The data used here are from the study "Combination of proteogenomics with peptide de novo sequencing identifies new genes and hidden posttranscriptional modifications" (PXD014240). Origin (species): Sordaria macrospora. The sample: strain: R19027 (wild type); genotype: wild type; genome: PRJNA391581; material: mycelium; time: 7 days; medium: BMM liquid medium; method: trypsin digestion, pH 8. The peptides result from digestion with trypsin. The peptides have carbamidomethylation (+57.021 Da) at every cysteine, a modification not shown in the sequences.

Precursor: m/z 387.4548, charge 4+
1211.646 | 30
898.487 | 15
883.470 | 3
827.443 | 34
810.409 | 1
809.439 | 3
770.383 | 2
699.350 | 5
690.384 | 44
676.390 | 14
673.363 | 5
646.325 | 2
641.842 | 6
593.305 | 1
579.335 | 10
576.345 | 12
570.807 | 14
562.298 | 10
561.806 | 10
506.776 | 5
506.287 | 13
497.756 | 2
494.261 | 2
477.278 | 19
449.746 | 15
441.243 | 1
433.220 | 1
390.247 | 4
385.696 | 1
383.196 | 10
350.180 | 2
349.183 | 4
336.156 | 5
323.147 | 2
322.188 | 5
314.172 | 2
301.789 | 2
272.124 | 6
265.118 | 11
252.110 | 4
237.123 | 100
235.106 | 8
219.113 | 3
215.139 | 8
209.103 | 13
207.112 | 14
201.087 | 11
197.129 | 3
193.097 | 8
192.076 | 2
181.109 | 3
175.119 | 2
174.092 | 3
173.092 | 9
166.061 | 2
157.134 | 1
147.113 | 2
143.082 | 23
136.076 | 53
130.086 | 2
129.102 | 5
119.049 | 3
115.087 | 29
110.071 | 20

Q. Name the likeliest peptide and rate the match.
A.
1) TYAAEIAHNVSSRK | 0.99

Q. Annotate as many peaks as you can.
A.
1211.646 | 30 y11+
898.487 | 15 y8+
883.470 | 3 unassigned
827.443 | 34 y7+
810.409 | 1 y7-NH3+
809.439 | 3 y7-H2O+
770.383 | 2 unassigned
699.350 | 5 unassigned
690.384 | 44 y6+
676.390 | 14 unassigned
673.363 | 5 y6-NH3+
646.325 | 2 unassigned
641.842 | 6 y12++
593.305 | 1 unassigned
579.335 | 10 unassigned
576.345 | 12 y5+
570.807 | 14 y10++
562.298 | 10 y10-NH3++
561.806 | 10 y10-H2O++
506.776 | 5 unassigned
506.287 | 13 y9++
497.756 | 2 unassigned
494.261 | 2 unassigned
477.278 | 19 y4+
449.746 | 15 y8++
441.243 | 1 unassigned
433.220 | 1 unassigned
390.247 | 4 y3+
385.696 | 1 unassigned
383.196 | 10 parent-NH3++++
350.180 | 2 unassigned
349.183 | 4 unassigned
336.156 | 5 b3+
323.147 | 2 int(AHN)
322.188 | 5 int(IAH)
314.172 | 2 int(AEI)
301.789 | 2 unassigned
272.124 | 6 int(AAE)
265.118 | 11 b2+
252.110 | 4 int(HN)
237.123 | 100 a2+
235.106 | 8 int(YA)
219.113 | 3 unassigned
215.139 | 8 unassigned
209.103 | 13 int(AH)
207.112 | 14 int(YA-CO)
201.087 | 11 int(AE)
197.129 | 3 unassigned
193.097 | 8 unassigned
192.076 | 2 unassigned
181.109 | 3 int(AH-CO)
175.119 | 2 unassigned
174.092 | 3 unassigned
173.092 | 9 int(AE-CO)
166.061 | 2 unassigned
157.134 | 1 unassigned
147.113 | 2 y1+
143.082 | 23 int(AA)
136.076 | 53 imm(Y)
130.086 | 2 y1-NH3+
129.102 | 5 y1-H2O+
119.049 | 3 unassigned
115.087 | 29 int(AA-CO)
110.071 | 20 imm(H)

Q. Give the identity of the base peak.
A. m/z 237.123 is a2+: the first 2 residues (TY), charge 1+, minus CO.

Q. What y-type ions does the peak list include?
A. y1, y3, y4, y5, y6, y7, y8, y9, y10, y11 and y12.

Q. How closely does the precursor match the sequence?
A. With a calculated m/z of 387.4548, the error comes to +0.1 ppm.